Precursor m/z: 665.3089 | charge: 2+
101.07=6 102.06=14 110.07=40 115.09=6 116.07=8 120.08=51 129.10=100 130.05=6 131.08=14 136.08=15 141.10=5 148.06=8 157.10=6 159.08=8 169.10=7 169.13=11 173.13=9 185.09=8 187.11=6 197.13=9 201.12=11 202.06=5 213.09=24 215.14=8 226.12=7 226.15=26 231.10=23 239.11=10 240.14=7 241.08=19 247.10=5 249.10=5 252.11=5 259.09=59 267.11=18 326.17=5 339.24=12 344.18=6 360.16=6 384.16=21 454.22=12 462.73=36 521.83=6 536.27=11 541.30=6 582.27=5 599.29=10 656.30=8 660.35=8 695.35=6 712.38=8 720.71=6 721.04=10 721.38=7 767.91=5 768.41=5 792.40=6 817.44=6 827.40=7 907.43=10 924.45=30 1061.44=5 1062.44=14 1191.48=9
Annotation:
mz,ion
247.10,y2 +NN
384.16,y3 +H
599.29,y5 +SK
712.38,y6 +L
827.40,y7 +D
924.45,y8 +P
462.73,y8 2+
536.27,y9 2+ +F
259.09,b2 +EE
582.27,y5-NH3
695.35,y6-NH3
907.43,y8-NH3
454.22,y8-NH3 2+
241.08,b2-H2O
102.06,a1
231.10,a2
656.30,precursor-H2O 2+
173.13,int LS-CO
185.09,int PD-CO
201.12,int LS
213.09,int PD
252.11,int HN
326.17,int PDL
360.16,int FPD
541.30,int PDLSK
110.07,imm(H)
120.08,imm(F)
Shortlist:
1) EEFPDLSKHNN	0.99
Modified residues: none
Elemental formula: C57H84N16O21
Theoretical neutral mass: 1328.5997 Da
Share of listed intensity explained: 53%
Cleavages seen: 7 of 10
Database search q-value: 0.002
Source protein: creatine kinase (C7ASM1)
Observed mass: 1328.603 Da
Order not shown by the fragments: S7-K8

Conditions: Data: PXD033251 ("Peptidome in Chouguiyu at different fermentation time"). Taxonomy: Siniperca chuatsi. Sample conditions: material: fermented fish (Chouguiyu); treatment: spontaneous fermentation; time: 8 days fermentation; extract: peptide extract (0.01 M HCl, ethanol deproteinised). Proteolytic digestion was not part of the sample preparation. Instrument and fragmentation method: Q Exactive HF, HCD.